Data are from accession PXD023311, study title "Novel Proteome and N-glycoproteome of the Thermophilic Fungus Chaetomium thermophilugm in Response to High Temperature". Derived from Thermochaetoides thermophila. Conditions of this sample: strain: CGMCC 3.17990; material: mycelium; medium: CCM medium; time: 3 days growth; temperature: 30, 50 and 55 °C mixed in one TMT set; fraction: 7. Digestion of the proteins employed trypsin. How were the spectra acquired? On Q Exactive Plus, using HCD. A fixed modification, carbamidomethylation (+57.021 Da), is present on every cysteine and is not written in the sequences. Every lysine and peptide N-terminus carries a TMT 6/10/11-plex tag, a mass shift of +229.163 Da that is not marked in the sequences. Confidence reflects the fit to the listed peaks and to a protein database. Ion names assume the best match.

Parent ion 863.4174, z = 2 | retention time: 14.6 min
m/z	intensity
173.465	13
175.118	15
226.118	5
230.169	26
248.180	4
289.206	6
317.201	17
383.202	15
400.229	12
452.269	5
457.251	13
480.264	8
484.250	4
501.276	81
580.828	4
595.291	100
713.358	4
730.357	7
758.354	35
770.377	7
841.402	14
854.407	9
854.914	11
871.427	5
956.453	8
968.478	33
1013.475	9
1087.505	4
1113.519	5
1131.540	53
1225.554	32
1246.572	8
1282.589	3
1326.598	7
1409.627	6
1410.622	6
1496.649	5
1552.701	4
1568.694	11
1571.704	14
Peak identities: 175.118 -> y1 +R, 400.229 -> y3 +PQ, 501.276 -> y4 +T, 713.358 -> y6 +PD, 770.377 -> y7 +G, 871.427 -> y8 +T, 968.478 -> y9 +P, 1131.540 -> y10 +Y, 1246.572 -> y11 +D, 1409.627 -> y12 +Y, 317.201 -> b1 +S, 480.264 -> b2 +Y, 595.291 -> b3 +D, 758.354 -> b4 +Y, 956.453 -> b6 +PT, 1013.475 -> b7 +G, 1225.554 -> b9 +PD, 1326.598 -> b10 +T, 383.202 -> y3-NH3, 484.250 -> y4-NH3, 1113.519 -> y10-H2O, 289.206 -> a1, 452.269 -> a2, 730.357 -> a4, 854.407 -> precursor-H2O²⁺, 226.118 -> internal PQ, 230.169 -> cleaved tag, 854.914 -> precursor-H2O²⁺ isotope, 1410.622 -> y12 isotope
First choice: SYDYPTGPDTPQR
Conf.: almost certain, 99%
Theoretical neutral mass: 1724.8209 Da; Explained intensity: 86%; Bond coverage: 10 of 12; Protein match: Nudix hydrolase domain-containing protein (CTHT_0071040, G0SFJ3); Order taken from the database: P8-D9, P11-Q12